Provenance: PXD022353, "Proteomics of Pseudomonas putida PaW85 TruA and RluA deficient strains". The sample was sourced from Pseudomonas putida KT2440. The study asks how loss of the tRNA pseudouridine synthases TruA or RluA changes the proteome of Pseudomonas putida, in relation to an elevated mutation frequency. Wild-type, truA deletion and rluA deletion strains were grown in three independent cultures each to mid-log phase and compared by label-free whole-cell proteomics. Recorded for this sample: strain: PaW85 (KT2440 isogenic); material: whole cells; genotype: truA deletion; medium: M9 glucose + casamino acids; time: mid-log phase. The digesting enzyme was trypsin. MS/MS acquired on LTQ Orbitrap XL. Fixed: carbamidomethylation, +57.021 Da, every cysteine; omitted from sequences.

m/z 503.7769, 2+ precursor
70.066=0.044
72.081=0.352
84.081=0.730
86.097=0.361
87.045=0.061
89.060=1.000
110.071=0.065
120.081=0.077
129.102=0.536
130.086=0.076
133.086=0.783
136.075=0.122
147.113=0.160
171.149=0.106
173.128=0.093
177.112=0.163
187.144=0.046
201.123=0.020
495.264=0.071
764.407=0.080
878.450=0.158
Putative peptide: KNWFNGLK (strong)
Mods: none
Theoretical neutral mass: 1005.5396 Da
Cleavages seen: 3 of 7
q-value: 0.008
Measured neutral mass: 1005.539 Da
Stretches of unproven order: W3-L7
Fragment assignments:
- 84.081: immonium K-NH3
- 129.102: y1-H2O
- 86.097: immonium L/I
- 147.113: y1
- 878.450: y7
- 764.407: y6
- 120.081: immonium F
- 130.086: y1-NH3
- 495.264: parent-NH3++